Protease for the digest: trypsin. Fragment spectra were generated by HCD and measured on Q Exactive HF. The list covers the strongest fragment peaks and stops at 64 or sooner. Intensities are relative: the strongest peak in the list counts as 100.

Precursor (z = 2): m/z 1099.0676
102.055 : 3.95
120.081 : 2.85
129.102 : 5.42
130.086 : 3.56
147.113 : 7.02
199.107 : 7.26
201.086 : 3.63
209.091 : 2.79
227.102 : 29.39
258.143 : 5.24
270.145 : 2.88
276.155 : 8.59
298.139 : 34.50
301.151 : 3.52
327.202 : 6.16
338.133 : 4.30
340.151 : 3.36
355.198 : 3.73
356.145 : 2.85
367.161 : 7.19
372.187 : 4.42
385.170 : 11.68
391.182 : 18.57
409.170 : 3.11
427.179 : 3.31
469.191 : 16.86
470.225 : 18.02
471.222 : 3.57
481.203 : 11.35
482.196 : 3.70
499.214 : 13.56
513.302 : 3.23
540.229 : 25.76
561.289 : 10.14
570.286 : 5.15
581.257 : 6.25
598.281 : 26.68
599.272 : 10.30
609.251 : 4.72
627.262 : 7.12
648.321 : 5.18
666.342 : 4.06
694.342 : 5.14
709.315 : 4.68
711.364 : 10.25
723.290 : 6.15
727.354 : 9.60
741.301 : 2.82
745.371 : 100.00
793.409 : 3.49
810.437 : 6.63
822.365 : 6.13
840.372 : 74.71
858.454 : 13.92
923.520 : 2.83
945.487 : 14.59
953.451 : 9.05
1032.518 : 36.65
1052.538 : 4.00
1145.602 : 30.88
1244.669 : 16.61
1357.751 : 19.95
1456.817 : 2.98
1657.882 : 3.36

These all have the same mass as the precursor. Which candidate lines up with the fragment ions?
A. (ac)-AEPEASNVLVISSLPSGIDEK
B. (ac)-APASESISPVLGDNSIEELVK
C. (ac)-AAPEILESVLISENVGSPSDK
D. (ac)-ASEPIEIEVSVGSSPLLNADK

Choice A ((ac)-AEPEASNVLVISSLPSGIDEK). b and y ions matched: 21 for A, 1 for B, 1 for C and 4 for D.

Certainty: 0.99
Matched peaks: y7 at 745.371; b8 at 840.372; y10 at 1032.518; int PEA at 298.139; y11 at 1145.602; int EP at 227.102; int PEASNV at 598.281; b5 at 540.229; y13 at 1357.751; y3 at 391.182; int PSGID at 470.225; b4 at 469.191; y12 at 1244.669; y9 at 945.487; y8 at 858.454; int PEASN at 499.214; int PEAS at 385.170; y5 at 561.289; y7-H2O at 727.354; b9 at 953.451; y2 at 276.155; int EP-CO at 199.107; b6 at 627.262; y1 at 147.113; int NVL at 327.202; b7-H2O at 723.290; b8-H2O at 822.365; y1-H2O at 129.102; y2-H2O at 258.143; y6 at 648.321; b6-H2O at 609.251; int ASNV at 372.187; int EPE-H2O at 338.133; imm. E at 102.055; int LPSG at 355.198; int EA at 201.086; y1-NH3 at 130.086; int SNV at 301.151; b3 at 340.151; y16 at 1657.882; int EPEA at 427.179; y14 at 1456.817; int EPE at 356.145; b7 at 741.301; int EP-H2O at 209.091